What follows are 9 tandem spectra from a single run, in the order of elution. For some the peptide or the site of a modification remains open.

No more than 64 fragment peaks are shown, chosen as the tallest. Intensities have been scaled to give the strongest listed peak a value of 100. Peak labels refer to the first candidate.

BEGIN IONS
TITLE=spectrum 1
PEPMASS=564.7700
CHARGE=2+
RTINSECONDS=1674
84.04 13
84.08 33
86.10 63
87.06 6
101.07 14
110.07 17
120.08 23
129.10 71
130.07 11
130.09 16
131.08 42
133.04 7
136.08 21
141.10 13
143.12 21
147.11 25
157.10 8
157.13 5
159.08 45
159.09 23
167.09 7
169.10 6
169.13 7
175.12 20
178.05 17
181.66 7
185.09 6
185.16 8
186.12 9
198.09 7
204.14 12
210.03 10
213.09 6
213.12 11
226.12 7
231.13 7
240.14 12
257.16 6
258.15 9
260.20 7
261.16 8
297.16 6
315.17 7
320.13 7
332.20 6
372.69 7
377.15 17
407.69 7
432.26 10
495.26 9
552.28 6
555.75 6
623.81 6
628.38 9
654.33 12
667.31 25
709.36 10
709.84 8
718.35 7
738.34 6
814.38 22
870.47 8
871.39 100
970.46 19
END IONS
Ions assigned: 147.11: y1, 204.14: y2, 332.20: y3, 495.26: y4, 667.31: y5, 814.38: y6, 407.69: y6++, 871.39: y7, 970.46: y8, 159.08: b2, 258.15: b3, 315.17: b4, 129.10: y1-H2O, 130.09: y1-NH3, 186.12: y2-H2O, 240.14: b3-H2O, 297.16: b4-H2O, 131.08: a2, 157.10: int. VG, 320.13: int. FD(cam), 377.15: int. GFD(cam), 84.04: Q-NH3 immonium, 84.08: K-NH3 immonium, 101.07: Q immonium, 120.08: F immonium, 136.08: Y immonium
Putative peptide: SAVGFD(cam)YQGK (75%)

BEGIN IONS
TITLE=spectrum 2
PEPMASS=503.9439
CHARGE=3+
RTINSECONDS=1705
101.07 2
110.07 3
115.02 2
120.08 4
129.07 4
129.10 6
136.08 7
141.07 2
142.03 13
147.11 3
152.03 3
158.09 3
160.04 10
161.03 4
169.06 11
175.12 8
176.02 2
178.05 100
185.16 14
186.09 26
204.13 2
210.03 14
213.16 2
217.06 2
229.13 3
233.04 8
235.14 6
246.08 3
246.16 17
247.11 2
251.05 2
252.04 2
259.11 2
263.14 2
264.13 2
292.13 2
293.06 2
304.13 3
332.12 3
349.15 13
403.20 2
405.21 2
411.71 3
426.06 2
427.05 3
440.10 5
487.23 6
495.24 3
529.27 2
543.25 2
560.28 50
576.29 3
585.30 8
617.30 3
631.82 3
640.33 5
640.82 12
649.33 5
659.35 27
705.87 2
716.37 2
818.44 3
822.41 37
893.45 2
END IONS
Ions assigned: 147.11: y1, 529.27: y5, 822.41: y7, 411.71: y7++, 893.45: y8, 585.30: y10++, 649.33: y11++, 705.87: y12++, 213.16: b2, 129.10: y1-H2O, 403.20: y7-NH3++, 576.29: y10-H2O++, 640.33: y11-H2O++, 640.82: y11-NH3++, 185.16: a2, 405.21: int. IQY, 101.07: Q immonium, 110.07: H immonium, 136.08: Y immonium
Putative peptide: VIQYLAH(cam)VASSHK (70%)

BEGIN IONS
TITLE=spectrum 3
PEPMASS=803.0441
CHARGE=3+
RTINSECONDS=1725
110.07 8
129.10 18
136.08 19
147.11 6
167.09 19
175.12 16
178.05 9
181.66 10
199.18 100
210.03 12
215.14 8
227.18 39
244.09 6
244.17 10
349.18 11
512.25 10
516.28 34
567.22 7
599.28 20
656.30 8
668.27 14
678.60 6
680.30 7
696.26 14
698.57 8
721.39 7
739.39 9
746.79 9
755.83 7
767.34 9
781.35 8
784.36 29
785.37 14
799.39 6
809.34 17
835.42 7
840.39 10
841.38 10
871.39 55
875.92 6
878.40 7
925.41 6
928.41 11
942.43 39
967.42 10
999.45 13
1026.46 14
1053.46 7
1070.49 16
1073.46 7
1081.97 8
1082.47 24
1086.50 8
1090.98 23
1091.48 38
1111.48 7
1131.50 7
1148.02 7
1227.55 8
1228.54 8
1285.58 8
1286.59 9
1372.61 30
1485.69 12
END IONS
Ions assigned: 175.12: y1, 349.18: y3, 512.25: y4, 599.28: y5, 784.36: y7, 871.39: y8, 942.43: y9, 1070.49: y10, 1285.58: y12, 1372.61: y13, 1485.69: y14, 840.39: y15++, 875.92: y16++, 1026.46: y19++, 1090.98: y20++, 227.18: b2, 1053.46: y10-NH3, 1081.97: y20-H2O++, 1082.47: y20-NH3++, 199.18: a2, 110.07: H immonium, 136.08: Y immonium, 1091.48: y20++ 13C
Putative peptide: LLEGEDAH(cam)LSSQQASGQSYSSR (70%)

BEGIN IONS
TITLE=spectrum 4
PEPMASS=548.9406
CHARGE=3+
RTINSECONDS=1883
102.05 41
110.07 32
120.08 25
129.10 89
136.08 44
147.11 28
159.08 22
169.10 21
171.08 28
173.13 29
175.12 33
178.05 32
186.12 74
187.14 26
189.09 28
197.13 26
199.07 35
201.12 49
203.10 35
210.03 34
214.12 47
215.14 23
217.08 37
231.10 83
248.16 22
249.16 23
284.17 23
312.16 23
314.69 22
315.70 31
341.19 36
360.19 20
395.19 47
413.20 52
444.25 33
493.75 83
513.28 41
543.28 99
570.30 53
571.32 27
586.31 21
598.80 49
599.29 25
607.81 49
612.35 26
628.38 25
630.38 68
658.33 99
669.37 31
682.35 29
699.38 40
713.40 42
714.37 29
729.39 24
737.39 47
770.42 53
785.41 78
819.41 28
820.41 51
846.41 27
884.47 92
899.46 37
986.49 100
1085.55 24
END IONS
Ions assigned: 147.11: y1, 341.19: y2, 570.30: y4, 669.37: y5, 770.42: y6, 899.46: y7, 986.49: y8, 493.75: y8++, 1085.55: y9, 543.28: y9++, 607.81: y10++, 658.33: y11++, 217.08: b2, 129.10: y1-H2O, 598.80: y10-H2O++, 599.29: y10-NH3++, 199.07: b2-H2O, 312.16: b3-H2O, 413.20: b4-H2O, 102.05: a1, 189.09: a2, 110.07: H immonium
Putative peptide: ESLTEVSETVTQH(cam)K (70%)

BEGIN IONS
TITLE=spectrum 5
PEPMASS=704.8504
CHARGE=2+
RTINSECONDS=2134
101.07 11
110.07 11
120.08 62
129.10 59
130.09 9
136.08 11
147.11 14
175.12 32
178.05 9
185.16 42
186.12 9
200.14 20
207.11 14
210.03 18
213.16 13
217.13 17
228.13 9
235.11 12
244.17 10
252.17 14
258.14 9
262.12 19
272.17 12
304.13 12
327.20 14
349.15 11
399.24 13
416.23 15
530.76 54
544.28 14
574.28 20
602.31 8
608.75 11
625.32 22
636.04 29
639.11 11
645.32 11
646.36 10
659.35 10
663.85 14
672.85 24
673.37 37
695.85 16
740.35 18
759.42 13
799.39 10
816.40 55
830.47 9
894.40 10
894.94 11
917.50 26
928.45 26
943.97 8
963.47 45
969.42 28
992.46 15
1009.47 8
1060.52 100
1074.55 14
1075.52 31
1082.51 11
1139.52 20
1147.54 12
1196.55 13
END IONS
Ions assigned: 147.11: y1, 625.32: y5, 740.35: y6, 969.42: y8, 1082.51: y9, 1196.55: y10, 213.16: b2, 327.20: b3, 129.10: y1-H2O, 130.09: y1-NH3, 258.14: y2-H2O, 185.16: a2, 695.85: prec-H2O++, 120.08: F immonium
Putative peptide: VINLNDN(deam)TFTEK (85%)
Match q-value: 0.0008

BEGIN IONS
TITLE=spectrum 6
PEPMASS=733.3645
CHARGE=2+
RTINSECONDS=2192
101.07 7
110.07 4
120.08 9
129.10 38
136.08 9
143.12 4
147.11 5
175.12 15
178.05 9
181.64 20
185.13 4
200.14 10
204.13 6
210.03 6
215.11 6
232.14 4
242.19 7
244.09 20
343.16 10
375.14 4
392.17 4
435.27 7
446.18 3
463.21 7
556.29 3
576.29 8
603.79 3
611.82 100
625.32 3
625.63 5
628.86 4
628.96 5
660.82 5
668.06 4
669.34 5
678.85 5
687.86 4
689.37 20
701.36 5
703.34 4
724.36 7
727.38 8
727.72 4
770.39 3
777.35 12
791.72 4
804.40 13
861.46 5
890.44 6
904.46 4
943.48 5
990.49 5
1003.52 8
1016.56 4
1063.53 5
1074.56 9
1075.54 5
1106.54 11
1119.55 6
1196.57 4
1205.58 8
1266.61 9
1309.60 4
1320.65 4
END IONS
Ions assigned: 175.12: y1, 232.14: y2, 392.17: y3, 463.21: y4, 576.29: y5, 689.37: y6, 804.40: y7, 611.82: y10++, 669.34: y11++, 244.09: b2, 343.16: b3, 777.35: b6, 890.44: b7, 1003.52: b8, 1074.56: b9, 215.11: y2-NH3, 375.14: y3-NH3, 446.18: y4-NH3, 943.48: y8-NH3, 1106.54: y9-NH3, 1320.65: y11-NH3, 660.82: y11-NH3++, 101.07: a1, 724.36: prec-H2O++, 185.13: int. LA, 136.08: Y immonium
Putative peptide: (cam)-ADVYRDILAC(cam)GR (80%) or AD(cam)VYRDILAC(cam)GR (5%)

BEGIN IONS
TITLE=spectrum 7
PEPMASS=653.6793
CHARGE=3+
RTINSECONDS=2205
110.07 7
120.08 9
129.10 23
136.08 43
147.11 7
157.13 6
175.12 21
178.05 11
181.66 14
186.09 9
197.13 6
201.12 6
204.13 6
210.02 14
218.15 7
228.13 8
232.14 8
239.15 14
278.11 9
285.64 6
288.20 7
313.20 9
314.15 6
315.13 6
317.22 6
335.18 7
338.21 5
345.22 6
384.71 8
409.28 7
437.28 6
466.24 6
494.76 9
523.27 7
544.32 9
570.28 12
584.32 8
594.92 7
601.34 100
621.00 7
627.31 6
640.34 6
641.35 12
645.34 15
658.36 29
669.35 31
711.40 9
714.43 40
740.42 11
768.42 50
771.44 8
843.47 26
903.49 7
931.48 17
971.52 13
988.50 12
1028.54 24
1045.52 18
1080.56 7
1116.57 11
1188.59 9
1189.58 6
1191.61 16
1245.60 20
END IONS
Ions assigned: 175.12: y1, 288.20: y2, 544.32: y4, 601.34: y5, 714.43: y6, 843.47: y7, 971.52: y9, 1028.54: y10, 1191.61: y11, 313.20: b2, 570.28: b4, 285.64: b4++, 669.35: b5, 335.18: b5++, 768.42: b6, 384.71: b6++, 931.48: b7, 466.24: b7++, 988.50: b8, 494.76: b8++, 1045.52: b9, 523.27: b9++, 1116.57: b10, 1245.60: b11, 584.32: y5-NH3, 129.10: a1, 641.35: a5, 740.42: a6, 903.49: a7, 186.09: int. GQ, 278.11: int. YGG, 314.15: int. GQQ, 315.13: int. GGAE, 136.08: Y immonium
Putative peptide: (cam)-VRPC(cam)VVYGGAEIGQQIR (60%)

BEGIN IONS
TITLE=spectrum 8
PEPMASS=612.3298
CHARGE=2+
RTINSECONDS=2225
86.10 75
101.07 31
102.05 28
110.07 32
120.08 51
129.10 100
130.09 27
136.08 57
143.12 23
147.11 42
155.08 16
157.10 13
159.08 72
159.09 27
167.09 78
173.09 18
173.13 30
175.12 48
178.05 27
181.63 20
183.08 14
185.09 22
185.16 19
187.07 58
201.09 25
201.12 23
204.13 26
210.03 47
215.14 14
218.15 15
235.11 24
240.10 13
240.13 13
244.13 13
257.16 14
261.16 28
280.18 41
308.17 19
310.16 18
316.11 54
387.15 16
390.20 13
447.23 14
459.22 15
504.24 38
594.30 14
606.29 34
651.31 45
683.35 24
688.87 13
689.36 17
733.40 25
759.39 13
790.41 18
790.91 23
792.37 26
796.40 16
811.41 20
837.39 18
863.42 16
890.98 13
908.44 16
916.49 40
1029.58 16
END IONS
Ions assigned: 147.11: y1, 218.15: y2, 916.49: y8, 1029.58: y9, 308.17: b2, 129.10: y1-H2O, 130.09: y1-NH3, 201.12: y2-NH3, 167.09: a1, 280.18: a2, 86.10: L/I immonium, 101.07: Q immonium, 102.05: E immonium, 110.07: H immonium, 159.09: W immonium
Putative peptide: H(cam)IAWLAEQAK (35%) or (cam)-HIAWLAEQAK (5%)

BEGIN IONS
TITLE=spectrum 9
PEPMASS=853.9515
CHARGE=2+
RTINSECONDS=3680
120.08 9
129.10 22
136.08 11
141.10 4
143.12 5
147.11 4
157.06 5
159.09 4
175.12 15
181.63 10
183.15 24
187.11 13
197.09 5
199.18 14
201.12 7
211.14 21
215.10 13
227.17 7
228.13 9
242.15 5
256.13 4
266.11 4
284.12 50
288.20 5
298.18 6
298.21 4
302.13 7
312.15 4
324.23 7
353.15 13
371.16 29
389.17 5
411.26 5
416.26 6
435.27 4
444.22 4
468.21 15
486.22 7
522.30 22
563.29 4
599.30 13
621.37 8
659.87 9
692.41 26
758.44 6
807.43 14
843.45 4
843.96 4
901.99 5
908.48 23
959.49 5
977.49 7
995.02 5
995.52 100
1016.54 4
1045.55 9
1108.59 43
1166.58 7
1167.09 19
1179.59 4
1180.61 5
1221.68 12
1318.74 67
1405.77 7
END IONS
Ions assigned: 175.12: y1, 288.20: y2, 435.27: y3, 522.30: y4, 621.37: y5, 692.41: y6, 807.43: y7, 908.48: y8, 995.52: y9, 1108.59: y10, 1221.68: y11, 1318.74: y12, 659.87: y12++, 1405.77: y13, 215.10: b2, 302.13: b3, 389.17: b4, 486.22: b5, 599.30: b6, 977.49: y9-H2O, 197.09: b2-H2O, 284.12: b3-H2O, 371.16: b4-H2O, 468.21: b5-H2O, 187.11: a2, 183.15: int. PL-CO, 199.18: int. LL-CO, 201.12: int. LS, 211.14: int. PL, 227.17: int. LL, 298.18: int. SPL, 324.23: int. PLL, 120.08: F immonium
Putative peptide: (fo)-SVSSPLLSTDAVSFLR (85%)
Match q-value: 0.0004

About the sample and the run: Sample source (organism): Mus musculus. Cleavage enzyme: trypsin. Spectra from Orbitrap Eclipse, fragmentation method HCD.